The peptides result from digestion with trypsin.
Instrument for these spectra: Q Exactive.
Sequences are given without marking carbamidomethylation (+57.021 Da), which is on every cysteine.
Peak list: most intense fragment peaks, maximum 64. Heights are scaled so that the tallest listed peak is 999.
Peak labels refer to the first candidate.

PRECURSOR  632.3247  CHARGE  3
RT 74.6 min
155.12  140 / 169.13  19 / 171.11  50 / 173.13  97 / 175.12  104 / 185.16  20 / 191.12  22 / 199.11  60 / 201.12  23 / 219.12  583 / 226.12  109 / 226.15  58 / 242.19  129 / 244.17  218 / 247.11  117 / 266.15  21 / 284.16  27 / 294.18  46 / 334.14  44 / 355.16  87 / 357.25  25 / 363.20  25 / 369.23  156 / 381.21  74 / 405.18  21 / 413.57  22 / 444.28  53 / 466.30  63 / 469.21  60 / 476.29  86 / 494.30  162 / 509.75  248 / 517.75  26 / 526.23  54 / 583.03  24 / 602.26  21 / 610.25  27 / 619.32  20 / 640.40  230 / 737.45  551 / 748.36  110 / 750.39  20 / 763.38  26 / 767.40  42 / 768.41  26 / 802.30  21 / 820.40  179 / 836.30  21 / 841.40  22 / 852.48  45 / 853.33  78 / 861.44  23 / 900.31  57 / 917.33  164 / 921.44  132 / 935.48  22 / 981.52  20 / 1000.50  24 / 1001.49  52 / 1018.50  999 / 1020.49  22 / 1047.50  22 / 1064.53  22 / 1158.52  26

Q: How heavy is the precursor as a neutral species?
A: Using (m/z − 1.00728) × 3, the mass is 1893.952 Da.

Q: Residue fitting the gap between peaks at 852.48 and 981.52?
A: Spacing 129.04 -> glutamate (E), residue mass 129.04.

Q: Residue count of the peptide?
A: Residue count: 17.

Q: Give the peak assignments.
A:
ion	m/z
y2	244.17
y3	357.25
y4	444.28
y6	640.40
y7	737.45
y7^2+	369.23
y8	852.48
y9	981.52
b2	242.19
b7	767.40
b10	1158.52
y2-18	226.15
b7-17	750.39
internal-PVS-18	266.15
internal-PVS	284.16
internal-PPV	294.18
internal-PQE	355.16
internal-PPVS	381.21
internal-PQEN	469.21
internal-PPVSL	494.30
internal-PQENG	526.23

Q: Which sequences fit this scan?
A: LKPQENGM[+15.9949]EDPPVSLPK
Posterior probability: 99%
Other possibilities: n/a
Likely interfering peptide: M[+15.9949]VPTGMGASLER (2+), giving y1 175.12, b2 247.11, y7 763.38, y8 820.40, y9 921.44, y10 1018.50